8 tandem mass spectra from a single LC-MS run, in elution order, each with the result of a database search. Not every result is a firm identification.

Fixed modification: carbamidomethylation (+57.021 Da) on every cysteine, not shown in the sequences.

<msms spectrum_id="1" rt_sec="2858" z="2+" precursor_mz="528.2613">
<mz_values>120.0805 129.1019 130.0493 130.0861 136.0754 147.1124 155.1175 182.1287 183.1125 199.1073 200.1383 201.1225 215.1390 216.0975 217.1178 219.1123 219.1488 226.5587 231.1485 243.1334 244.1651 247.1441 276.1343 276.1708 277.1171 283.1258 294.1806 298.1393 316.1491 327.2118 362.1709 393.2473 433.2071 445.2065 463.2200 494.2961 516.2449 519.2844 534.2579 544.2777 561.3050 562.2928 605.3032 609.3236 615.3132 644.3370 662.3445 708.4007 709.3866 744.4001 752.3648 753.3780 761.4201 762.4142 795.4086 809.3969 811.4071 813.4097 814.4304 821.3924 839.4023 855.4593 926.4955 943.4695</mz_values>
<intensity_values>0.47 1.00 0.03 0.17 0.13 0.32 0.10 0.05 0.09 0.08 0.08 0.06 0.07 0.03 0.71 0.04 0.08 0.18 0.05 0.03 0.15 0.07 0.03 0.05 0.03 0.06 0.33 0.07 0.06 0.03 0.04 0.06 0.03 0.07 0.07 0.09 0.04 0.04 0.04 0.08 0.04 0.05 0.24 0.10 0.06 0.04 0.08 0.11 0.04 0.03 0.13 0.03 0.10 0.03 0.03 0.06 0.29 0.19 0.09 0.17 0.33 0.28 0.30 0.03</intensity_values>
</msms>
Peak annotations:
217.1178,y2
327.2118,b3
605.3032,b5
752.3648,b6
839.4023,b7
199.1073,y2-H2O
433.2071,y4-H2O
821.3924,b7-H2O
811.4071,a7
120.0805,imm. F
136.0754,imm. Y
What it could be:
1. IGRYDFSPT - fairly confident, 95%
Molecular formula: C48H70N12O15
Precursor error: -0.3 ppm
Matched intensity: 32%
Species: Fervidobacterium changbaicum

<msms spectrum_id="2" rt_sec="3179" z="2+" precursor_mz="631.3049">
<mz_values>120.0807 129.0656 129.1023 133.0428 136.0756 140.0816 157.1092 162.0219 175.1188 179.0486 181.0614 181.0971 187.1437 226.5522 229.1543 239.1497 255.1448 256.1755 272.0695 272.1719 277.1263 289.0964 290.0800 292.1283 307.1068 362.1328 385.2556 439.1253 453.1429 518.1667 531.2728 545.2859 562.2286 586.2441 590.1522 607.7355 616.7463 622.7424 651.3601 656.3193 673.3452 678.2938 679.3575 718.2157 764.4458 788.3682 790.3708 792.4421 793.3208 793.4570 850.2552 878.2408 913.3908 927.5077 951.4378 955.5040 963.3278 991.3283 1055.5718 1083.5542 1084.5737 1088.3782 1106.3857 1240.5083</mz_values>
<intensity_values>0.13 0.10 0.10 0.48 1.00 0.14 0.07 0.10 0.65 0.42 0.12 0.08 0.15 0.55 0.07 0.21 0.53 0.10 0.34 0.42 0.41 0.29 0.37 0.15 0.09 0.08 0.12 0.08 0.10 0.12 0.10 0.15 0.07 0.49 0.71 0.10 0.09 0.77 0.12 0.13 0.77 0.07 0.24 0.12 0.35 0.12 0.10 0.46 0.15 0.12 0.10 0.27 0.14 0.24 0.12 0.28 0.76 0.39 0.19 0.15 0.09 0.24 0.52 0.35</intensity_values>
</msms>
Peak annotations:
179.0486,y1
307.1068,y2
256.1755,b2
679.3575,b5
792.4421,b6
955.5040,b7
1083.5542,b8
289.0964,y2-H2O
290.0800,y2-NH3
453.1429,y3-NH3
239.1497,b2-NH3
651.3601,a5
764.4458,a6
927.5077,a7
1055.5718,a8
133.0428,imm. C(cam)
136.0756,imm. Y
What it could be:
1. VRPYYIYQC - confident, 99%
Molecular formula: C59H84N14O15S
Precursor error: -0.7 ppm
Matched intensity: 31%
Species: Fervidobacterium changbaicum

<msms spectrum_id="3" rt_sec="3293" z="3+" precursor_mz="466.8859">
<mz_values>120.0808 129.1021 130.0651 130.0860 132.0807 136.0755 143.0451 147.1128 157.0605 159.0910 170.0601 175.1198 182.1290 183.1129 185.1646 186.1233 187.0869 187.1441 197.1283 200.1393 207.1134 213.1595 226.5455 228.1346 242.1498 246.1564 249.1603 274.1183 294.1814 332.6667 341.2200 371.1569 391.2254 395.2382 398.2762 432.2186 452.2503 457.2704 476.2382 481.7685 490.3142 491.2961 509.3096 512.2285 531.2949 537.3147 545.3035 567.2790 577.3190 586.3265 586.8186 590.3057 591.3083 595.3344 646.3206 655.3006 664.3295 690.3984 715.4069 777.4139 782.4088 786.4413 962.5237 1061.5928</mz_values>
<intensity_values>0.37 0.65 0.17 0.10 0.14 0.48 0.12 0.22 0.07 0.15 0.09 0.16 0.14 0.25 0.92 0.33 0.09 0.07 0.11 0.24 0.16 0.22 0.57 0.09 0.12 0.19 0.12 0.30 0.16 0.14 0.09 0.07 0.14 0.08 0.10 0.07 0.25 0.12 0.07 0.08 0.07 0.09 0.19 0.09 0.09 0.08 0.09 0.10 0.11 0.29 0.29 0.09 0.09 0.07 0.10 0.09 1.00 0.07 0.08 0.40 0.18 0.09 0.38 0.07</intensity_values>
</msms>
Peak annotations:
175.1198,y1
537.3147,y4
782.4088,y7
476.2382,y8-NH3^2
274.1183,a2
136.0755,imm. Y
159.0910,imm. W
What it could be:
1. DWEWGSTAYKR - doubtful, 30%
2. something unlisted - leaning, 70%

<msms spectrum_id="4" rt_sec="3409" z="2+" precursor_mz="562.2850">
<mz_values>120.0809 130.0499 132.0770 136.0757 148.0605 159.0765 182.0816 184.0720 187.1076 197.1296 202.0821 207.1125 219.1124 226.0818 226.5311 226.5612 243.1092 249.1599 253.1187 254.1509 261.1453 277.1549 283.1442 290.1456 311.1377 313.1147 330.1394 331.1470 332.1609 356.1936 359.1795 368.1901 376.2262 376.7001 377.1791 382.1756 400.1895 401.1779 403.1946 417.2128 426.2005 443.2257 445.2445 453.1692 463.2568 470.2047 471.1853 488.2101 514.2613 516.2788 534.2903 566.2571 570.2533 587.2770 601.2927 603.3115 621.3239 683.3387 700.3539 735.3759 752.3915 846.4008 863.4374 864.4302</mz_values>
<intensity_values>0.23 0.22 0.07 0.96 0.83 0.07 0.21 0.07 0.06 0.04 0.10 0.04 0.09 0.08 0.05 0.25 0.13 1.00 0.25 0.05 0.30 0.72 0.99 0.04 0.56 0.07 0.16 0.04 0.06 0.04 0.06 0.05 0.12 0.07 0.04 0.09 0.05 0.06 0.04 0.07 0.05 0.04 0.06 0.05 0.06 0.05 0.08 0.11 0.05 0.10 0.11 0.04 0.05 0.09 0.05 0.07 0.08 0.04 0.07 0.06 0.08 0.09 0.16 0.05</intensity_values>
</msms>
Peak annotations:
148.0605,y1
261.1453,y2
277.1549,b2
376.2262,b3
463.2568,b4
534.2903,b5
621.3239,b6
735.3759,b7
863.4374,b8
130.0499,y1-H2O
445.2445,b4-H2O
516.2788,b5-H2O
603.3115,b6-H2O
846.4008,b8-NH3
249.1599,a2
159.0765,int. SA
184.0720,int. SN-H2O
187.1076,int. VS
202.0821,int. SN
243.1092,int. NQ
330.1394,int. SNQ
356.1936,int. NQL
401.1779,int. ASNQ
443.2257,int. SNQL
136.0757,imm. Y
What it could be:
1. LYVSASNQLE - confident, 99%
Molecular formula: C49H78N12O18
Precursor error: -0.2 ppm
Matched intensity: 56%
Species: Fervidobacterium changbaicum

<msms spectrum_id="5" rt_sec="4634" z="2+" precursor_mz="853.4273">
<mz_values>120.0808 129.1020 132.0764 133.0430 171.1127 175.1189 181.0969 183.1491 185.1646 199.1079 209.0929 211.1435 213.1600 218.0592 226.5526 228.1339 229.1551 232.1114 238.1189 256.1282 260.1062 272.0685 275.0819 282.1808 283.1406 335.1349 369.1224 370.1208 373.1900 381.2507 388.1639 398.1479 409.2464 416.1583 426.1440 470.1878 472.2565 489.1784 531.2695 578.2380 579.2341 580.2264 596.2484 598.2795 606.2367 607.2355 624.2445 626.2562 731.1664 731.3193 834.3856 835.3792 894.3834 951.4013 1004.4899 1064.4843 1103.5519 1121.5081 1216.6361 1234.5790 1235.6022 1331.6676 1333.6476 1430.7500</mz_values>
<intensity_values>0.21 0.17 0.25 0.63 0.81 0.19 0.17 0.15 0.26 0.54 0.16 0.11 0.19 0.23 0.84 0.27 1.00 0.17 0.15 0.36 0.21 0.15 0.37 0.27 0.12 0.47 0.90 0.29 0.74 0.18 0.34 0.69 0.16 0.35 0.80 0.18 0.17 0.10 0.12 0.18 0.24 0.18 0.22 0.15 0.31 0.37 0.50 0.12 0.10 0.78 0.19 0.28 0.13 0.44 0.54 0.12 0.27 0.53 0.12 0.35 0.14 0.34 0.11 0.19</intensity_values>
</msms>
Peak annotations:
731.3193,y6
894.3834,y7
951.4013,y8
1064.4843,y9
1121.5081,y10
1234.5790,y11
1333.6476,y12
213.1600,b2
373.1900,b3
472.2565,b4
185.1646,a2
133.0430,imm. C(cam)
What it could be:
1. VLCVIGIGYPDEQKD - confident, 99%
Molecular formula: C75H120N18O25S
Precursor error: +0.5 ppm
Matched intensity: 22%
Species: Fervidobacterium changbaicum

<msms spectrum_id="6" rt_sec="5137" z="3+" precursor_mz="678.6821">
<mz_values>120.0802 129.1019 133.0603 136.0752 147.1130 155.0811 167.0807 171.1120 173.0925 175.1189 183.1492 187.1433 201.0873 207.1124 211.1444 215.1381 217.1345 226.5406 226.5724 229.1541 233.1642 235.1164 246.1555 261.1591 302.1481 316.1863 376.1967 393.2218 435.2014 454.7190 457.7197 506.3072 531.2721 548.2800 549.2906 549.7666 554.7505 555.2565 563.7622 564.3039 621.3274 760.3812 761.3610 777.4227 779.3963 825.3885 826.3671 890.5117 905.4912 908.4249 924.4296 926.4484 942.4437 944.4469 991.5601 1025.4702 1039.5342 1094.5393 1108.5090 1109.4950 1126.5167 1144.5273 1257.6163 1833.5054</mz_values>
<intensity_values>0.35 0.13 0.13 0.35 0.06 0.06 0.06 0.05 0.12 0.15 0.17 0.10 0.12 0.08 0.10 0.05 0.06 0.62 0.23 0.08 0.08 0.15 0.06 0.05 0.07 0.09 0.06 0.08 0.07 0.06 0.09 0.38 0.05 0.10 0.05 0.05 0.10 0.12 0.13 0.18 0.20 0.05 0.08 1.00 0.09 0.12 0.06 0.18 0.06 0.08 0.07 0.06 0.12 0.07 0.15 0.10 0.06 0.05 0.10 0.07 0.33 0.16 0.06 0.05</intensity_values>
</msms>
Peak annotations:
175.1189,y1
246.1555,y2
393.2218,y3
506.3072,y4
621.3274,y5
777.4227,y7
890.5117,y8
991.5601,y9
201.0873,b2
435.2014,b4
548.2800,b5
942.4437,b9
1144.5273,b11
1257.6163,b12
376.1967,y3-NH3
761.3610,b8-H2O
924.4296,b9-H2O
1025.4702,b10-H2O
1126.5167,b11-H2O
563.7622,b11-H2O^2
173.0925,a2
171.1120,int. IG
187.1433,int. TI-CO
215.1381,int. TI
233.1642,int. IF-CO
261.1591,int. IF
316.1863,int. TTI
120.0802,imm. F
136.0752,imm. Y
What it could be:
1. AEPHIGSSYTTIVGDIFAR - confident, 99%
Molecular formula: C91H140N24O29
Precursor error: +1.3 ppm
Matched intensity: 57%
Species: Fervidobacterium changbaicum

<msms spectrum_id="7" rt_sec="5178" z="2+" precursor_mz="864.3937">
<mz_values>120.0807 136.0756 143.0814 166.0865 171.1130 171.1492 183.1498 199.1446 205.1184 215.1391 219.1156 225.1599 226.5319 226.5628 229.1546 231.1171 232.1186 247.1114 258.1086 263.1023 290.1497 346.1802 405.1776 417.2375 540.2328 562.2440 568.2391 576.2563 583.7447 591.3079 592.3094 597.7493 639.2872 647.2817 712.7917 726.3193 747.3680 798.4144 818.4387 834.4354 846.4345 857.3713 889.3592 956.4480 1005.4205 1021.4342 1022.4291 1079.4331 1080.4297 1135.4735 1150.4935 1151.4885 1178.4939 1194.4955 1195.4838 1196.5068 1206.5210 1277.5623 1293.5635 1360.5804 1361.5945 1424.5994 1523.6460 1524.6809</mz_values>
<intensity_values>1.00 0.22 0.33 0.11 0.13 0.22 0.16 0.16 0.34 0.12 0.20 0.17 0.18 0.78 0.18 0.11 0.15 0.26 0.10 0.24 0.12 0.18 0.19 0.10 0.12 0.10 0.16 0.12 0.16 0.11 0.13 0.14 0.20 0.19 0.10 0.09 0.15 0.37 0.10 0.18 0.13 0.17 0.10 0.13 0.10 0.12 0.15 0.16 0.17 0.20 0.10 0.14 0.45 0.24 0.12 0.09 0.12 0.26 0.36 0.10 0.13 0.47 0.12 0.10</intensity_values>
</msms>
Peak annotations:
205.1184,y2
143.0814,b2
290.1497,b3
405.1776,b4
568.2391,b5
1194.4955,b11
597.7493,b11^2
1293.5635,b12
647.2817,b12^2
1424.5994,b13
120.0807,imm. F
136.0756,imm. Y
What it could be:
1. AAFDYAM[+15.9949]DHGVVMVVS - fairly confident, 95%
Molecular formula: C76H114N18O24S2
Precursor error: +1.9 ppm
Matched intensity: 30%
Species: Fervidobacterium changbaicum

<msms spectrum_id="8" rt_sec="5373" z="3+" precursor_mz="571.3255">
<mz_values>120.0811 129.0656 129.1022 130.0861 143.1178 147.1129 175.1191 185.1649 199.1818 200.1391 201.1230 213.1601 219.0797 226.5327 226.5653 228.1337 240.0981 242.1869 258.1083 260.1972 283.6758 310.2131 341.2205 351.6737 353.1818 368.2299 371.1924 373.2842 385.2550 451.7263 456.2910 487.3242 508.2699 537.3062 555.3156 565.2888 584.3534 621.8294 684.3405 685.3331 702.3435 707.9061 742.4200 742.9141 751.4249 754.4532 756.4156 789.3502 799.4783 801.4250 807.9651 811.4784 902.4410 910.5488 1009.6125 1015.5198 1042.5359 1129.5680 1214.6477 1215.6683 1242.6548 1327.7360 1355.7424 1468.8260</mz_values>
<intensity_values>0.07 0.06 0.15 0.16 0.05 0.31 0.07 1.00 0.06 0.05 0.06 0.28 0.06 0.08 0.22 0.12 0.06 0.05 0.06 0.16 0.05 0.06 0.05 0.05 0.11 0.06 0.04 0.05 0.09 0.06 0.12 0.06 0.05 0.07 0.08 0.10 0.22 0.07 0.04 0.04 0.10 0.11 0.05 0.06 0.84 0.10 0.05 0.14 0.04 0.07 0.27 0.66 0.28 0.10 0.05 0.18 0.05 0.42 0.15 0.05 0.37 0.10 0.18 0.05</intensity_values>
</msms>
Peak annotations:
175.1191,y1
385.2550,y3
456.2910,y4
584.3534,y5
754.4532,y7
811.4784,y8
910.5488,y9
1009.6125,y10
258.1083,b2
371.1924,b3
555.3156,b5
702.3435,b6
801.4250,b7
368.2299,y3-NH3
240.0981,b2-H2O
353.1818,b3-H2O
537.3062,b5-H2O
684.3405,b6-H2O
685.3331,b6-NH3
228.1337,int. GGI
What it could be:
1. EQLLAM[+15.9949]VVGGIQAPIR picked at isotope +1 - confident, 99%
Molecular formula: C75H131N21O22S
Matched intensity: 25%
Species: Fervidobacterium changbaicum

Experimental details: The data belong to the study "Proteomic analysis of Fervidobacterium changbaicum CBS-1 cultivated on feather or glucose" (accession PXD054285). The origin of the sample is Fervidobacterium changbaicum. Sample details: strain: CBS-1; genome: CP026721. The protein sample was treated with trypsin for digestion. For these measurements the instrument was Orbitrap Exploris 480.